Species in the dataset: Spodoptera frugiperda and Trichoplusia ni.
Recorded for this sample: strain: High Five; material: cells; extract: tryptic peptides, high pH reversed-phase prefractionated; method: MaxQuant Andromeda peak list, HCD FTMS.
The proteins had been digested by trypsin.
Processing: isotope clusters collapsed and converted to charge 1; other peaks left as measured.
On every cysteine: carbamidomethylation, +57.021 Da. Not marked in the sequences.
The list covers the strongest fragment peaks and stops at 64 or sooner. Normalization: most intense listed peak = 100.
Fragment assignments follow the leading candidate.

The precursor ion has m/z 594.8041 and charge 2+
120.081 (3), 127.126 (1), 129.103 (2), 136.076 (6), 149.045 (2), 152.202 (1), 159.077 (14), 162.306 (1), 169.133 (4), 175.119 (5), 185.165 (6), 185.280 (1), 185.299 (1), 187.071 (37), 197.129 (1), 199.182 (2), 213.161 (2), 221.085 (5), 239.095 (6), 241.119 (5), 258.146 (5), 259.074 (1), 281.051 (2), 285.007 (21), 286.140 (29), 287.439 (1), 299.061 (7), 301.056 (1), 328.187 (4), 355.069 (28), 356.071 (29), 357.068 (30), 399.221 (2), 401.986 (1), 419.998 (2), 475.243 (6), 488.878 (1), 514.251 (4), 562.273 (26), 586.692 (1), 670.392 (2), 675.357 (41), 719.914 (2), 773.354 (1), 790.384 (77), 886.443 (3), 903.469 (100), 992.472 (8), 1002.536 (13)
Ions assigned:
175.119: y(1)
475.243: y(3)
562.273: y(4)
675.357: y(5)
790.384: y(6)
903.469: y(7)
1002.536: y(8)
187.071: b(2)
286.140: b(3)
399.221: b(4)
514.251: b(5)
773.354: y(6)-NH3
886.443: y(7)-NH3
159.077: a(2)
258.146: a(3)
185.165: internal VL-CO
213.161: internal VL
328.187: internal VLD
Peptide candidates:
1. DAVLDLSWNR: secure
Modified residues: none | Monoisotopic mass: 1187.5935 Da | Error: +0.1 ppm | Intensity explained: 68% | Bonds covered: 7 of 9 | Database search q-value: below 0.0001 | Residues whose order the peaks leave open: D1-A2, W8-N9